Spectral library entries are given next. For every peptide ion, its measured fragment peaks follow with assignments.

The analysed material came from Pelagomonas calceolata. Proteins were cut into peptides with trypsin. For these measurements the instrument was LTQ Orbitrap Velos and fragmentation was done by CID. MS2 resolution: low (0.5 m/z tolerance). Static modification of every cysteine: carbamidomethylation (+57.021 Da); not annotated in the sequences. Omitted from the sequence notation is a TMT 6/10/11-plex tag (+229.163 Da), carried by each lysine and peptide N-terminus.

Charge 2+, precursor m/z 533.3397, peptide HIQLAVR
158.2 : 5
175.1 : 30 (y1)
176.1 : 9
188.1 : 6
229.2 : 4
230.2 : 60
231.3 : 5
232.2 : 11
247.2 : 7
249.1 : 6
257.4 : 8
274.4 : 4
290.9 : 9
303.4 : 5
304.7 : 55
305.3 : 12
328.4 : 5
339.2 : 23 (a1)
345.4 : 4
347.0 : 11
352.8 : 4
358.4 : 7
360.6 : 5
361.3 : 66 (b4²⁺)
362.1 : 12
367.2 : 51 (b1)
368.3 : 8 (b1 13C)
376.3 : 10
388.2 : 4
396.7 : 27 (b5²⁺)
400.3 : 60
418.4 : 23
432.5 : 5
438.0 : 5
441.6 : 7
446.4 : 9 (b6²⁺)
452.6 : 8
458.5 : 11
459.4 : 5
473.4 : 24
474.5 : 4
475.8 : 4
476.6 : 4
480.3 : 40 (b2)
481.3 : 8 (b2 13C)
494.4 : 11
495.3 : 4
496.3 : 11
497.4 : 7
499.6 : 4
501.4 : 8
502.5 : 5
561.4 : 10
562.5 : 13
563.6 : 5
568.3 : 4 (y5-H2O)
569.4 : 7
581.2 : 4
586.4 : 33 (y5)
587.6 : 10 (y5 13C)
589.5 : 49
590.6 : 9
593.4 : 12
604.1 : 6
608.4 : 40 (b3)
609.4 : 14 (b3 13C)
617.8 : 6
618.8 : 4
620.4 : 5
623.9 : 5
628.4 : 5
657.5 : 9
661.9 : 5
682.5 : 14
683.3 : 10
699.5 : 68 (y6)
700.4 : 29 (y6 13C)
701.6 : 8
711.1 : 5
719.3 : 15
720.3 : 9
721.4 : 34 (b4)
722.5 : 12 (b4 13C)
735.8 : 5
791.7 : 4
792.5 : 56 (b5)
793.5 : 17 (b5 13C)
836.6 : 33
837.7 : 14
838.6 : 6
890.6 : 6
891.8 : 36
892.5 : 12
893.8 : 5
907.6 : 47
908.6 : 100
909.5 : 43
910.7 : 33
911.7 : 24
912.7 : 11
Est. probability: 0.85
Runners-up: HLQIAVR, 0.10

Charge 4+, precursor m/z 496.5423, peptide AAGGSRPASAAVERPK
175.0 : 3
176.1 : 2
230.1 : 11
237.2 : 3
248.1 : 2
251.1 : 3
272.1 : 5
273.1 : 3
301.1 : 3
307.1 : 2
315.3 : 5
344.0 : 2
351.7 : 4
356.2 : 3
364.2 : 2
365.4 : 13 (b6²⁺)
370.2 : 8
372.2 : 3 (b2)
376.3 : 7 (y1)
377.3 : 3 (y1 13C)
380.9 : 4
405.2 : 2
413.9 : 3
419.0 : 3
428.0 : 2
429.2 : 7
430.5 : 3
432.8 : 2
436.9 : 5
439.5 : 2
442.9 : 2
443.8 : 5
450.2 : 3
453.3 : 2
455.1 : 2
455.9 : 2
457.1 : 4
458.4 : 3
460.1 : 3
461.6 : 2
462.5 : 2
464.0 : 4
465.1 : 8 (y6²⁺ or y11-H2O³⁺)
469.2 : 2
470.1 : 3
470.9 : 2
473.3 : 17 (y2)
474.3 : 4 (y2 13C)
504.3 : 2
528.4 : 7
529.6 : 2
536.8 : 2
542.9 : 8
544.0 : 13 (y8²⁺)
549.8 : 3
555.4 : 2
556.9 : 3
561.8 : 8
564.0 : 21 (b11²⁺)
572.4 : 3
573.4 : 5 (b5)
579.8 : 9 (y9²⁺)
585.5 : 5
586.3 : 4
590.3 : 8
599.7 : 4
604.0 : 6
608.8 : 3
609.9 : 100
612.5 : 4
613.8 : 15 (b12²⁺)
618.9 : 2
619.9 : 5
627.4 : 2
628.2 : 52 (y10²⁺)
630.6 : 2
633.6 : 2
655.7 : 4
657.0 : 2
663.8 : 5
664.6 : 6
665.4 : 4
666.5 : 3
667.5 : 2
677.6 : 2
678.3 : 9 (b13²⁺)
686.4 : 4
687.2 : 2
688.3 : 3
712.4 : 3
718.5 : 4
719.4 : 5
734.2 : 2
741.4 : 2
798.5 : 2
817.5 : 3
833.4 : 3
834.4 : 4
835.3 : 3
836.3 : 3
Est. probability: 0.99

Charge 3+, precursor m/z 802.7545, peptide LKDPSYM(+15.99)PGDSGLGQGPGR
230.2 : 2
343.4 : 3 (b1)
351.0 : 2 (b2²⁺)
372.3 : 4
386.4 : 2 (y4)
408.3 : 100 (b3²⁺)
409.0 : 22
491.7 : 2
500.3 : 3
545.6 : 1
549.3 : 5 (y12²⁺)
550.2 : 2
559.4 : 2
567.3 : 2
568.3 : 16
571.4 : 2
572.5 : 1
573.3 : 2
581.5 : 4
582.2 : 17 (b6²⁺)
591.2 : 1
609.5 : 2
623.6 : 12
624.3 : 4
655.7 : 21 (b7²⁺)
657.7 : 3
658.5 : 4
659.4 : 2
661.4 : 2
662.6 : 2
672.3 : 1
673.5 : 2
684.6 : 1
686.5 : 1
695.4 : 1
697.1 : 1
700.5 : 3 (b2)
701.6 : 2
718.7 : 1
719.9 : 2
722.0 : 1
738.0 : 1
738.9 : 2
741.5 : 5 (y8)
742.7 : 2
749.6 : 1
752.2 : 1
758.0 : 15
758.7 : 12
759.7 : 2
765.3 : 1
771.3 : 2
775.4 : 5
776.4 : 3
815.6 : 6 (b3)
816.6 : 3 (b3 13C)
828.5 : 20 (y9)
829.5 : 5 (y9 13C)
886.8 : 1
918.7 : 2
943.6 : 3 (y10)
949.7 : 2
970.5 : 1
981.7 : 1
992.7 : 1
998.7 : 2
1000.7 : 2
1001.5 : 1
1002.5 : 2
1007.6 : 2
1008.2 : 2
1011.2 : 2
1093.4 : 5
1094.1 : 2
1095.2 : 2
1097.6 : 19 (y12)
1098.6 : 8 (y12 13C)
1099.6 : 2
1116.8 : 1
1119.4 : 2
1126.3 : 2
1162.8 : 4 (b6)
1163.9 : 3 (b6 13C)
1180.9 : 3
1182.7 : 1
1244.8 : 1
1245.9 : 3
1246.9 : 2
1309.9 : 1
1310.8 : 2
1509.9 : 1
1527.8 : 15
1528.8 : 9
1529.9 : 6
1531.0 : 1
1591.8 : 7 (y16)
1592.8 : 7 (y16 13C)
1593.9 : 4
1595.0 : 2
1596.0 : 1
Est. probability: 0.99